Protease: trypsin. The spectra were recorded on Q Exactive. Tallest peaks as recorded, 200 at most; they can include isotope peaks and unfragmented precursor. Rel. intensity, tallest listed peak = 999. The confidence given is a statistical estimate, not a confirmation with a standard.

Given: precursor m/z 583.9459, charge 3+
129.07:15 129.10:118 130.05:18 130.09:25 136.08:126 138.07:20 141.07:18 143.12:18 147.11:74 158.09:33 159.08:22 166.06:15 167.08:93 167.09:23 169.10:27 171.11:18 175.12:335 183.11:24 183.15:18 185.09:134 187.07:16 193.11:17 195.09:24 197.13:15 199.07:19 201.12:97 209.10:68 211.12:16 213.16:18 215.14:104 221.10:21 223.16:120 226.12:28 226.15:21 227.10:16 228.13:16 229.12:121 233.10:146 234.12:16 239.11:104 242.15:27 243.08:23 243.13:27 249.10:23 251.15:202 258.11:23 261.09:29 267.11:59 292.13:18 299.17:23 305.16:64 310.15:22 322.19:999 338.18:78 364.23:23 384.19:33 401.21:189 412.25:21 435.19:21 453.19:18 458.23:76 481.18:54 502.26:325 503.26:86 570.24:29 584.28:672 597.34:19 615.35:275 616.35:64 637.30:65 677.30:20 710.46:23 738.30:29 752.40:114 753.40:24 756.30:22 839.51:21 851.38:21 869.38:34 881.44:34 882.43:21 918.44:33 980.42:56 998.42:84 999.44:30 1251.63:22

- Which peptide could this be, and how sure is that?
  EMTHAGELEHLTPER
P(correct): 0.99
Other candidates: none in contention

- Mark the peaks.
  - y1-NH3+, 158.09
- y1+, 175.12
- a2+, 233.10
- b2-H2O+, 243.08
- int(AGE), 258.11
- b2+, 261.09
- y5-H2O++, 299.17
- int(THA), 310.15
- y3-NH3+, 384.19
- y3+, 401.21
- b4-H2O+, 481.18
- y4+, 502.26
- y4+ isotope, 503.26
- b5+, 570.24
- y5-H2O+, 597.34
- y5+, 615.35
- y5+ isotope, 616.35
- y6+, 752.40
- b7+, 756.30
- b8+, 869.38
- y7+, 881.44
- b9-H2O+, 980.42
- b9+, 998.42
- y11+, 1251.63

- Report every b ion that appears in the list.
  b2, b5, b7, b8 and b9.

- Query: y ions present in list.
  y1, y3, y4, y5, y6, y7 and y11.

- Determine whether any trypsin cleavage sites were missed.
  No missed sites.

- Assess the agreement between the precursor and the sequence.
  The calculated value is m/z 583.9457, and the resulting error is +0.4 ppm.